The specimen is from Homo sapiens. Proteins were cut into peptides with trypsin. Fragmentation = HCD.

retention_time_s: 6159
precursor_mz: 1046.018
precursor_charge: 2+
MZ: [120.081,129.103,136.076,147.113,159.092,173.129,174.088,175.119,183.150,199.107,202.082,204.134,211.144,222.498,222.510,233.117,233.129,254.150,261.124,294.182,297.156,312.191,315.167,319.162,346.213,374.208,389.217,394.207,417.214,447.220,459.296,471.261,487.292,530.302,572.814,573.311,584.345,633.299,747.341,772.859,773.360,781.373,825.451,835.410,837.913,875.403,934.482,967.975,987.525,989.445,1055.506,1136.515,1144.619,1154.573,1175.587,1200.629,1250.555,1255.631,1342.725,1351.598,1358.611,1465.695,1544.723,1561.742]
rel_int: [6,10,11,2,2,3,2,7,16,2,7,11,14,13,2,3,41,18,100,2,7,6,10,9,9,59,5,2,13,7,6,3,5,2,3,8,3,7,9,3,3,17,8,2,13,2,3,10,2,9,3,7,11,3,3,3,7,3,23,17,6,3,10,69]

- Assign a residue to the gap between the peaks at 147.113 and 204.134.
  Peak-to-peak difference 57.021; matches glycine (G), residue mass 57.021.

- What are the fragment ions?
  y1	147.113
y2	204.134
y3	319.162
y4	447.220
y5	633.299
y6	747.341
y7	875.403
y8	989.445
y9	1136.515
y10	1250.555
y11	1351.598
y13	1561.742
y13 2+	781.373
y14 2+	837.913
y16 2+	967.975
b2	254.150
b3	417.214
b4	530.302
y13-NH3	1544.723
y13-NH3 2+	772.859
a1	129.103
a3	389.217
internal LP-CO	183.150
internal LP	211.144
internal PY-CO	233.129
internal PY	261.124
internal PIT-H2O	294.182
internal PIT	312.191
internal PYL	374.208
internal PYLP	471.261
internal YLPI	487.292
internal PYLPI	584.345
imm(F)	120.081
imm(Y)	136.076
imm(W)	159.092
y13-NH3 2+ M+1	773.360

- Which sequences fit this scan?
  (+43.01)-IPYLPITNFNQNWQDGK
Estimated confidence: confident
Competing matches: nothing close

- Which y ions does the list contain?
  y1, y2, y3, y4, y5, y6, y7, y8, y9, y10, y11, y13, y14 and y16.

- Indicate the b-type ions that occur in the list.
  b2, b3 and b4.

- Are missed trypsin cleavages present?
  There are none.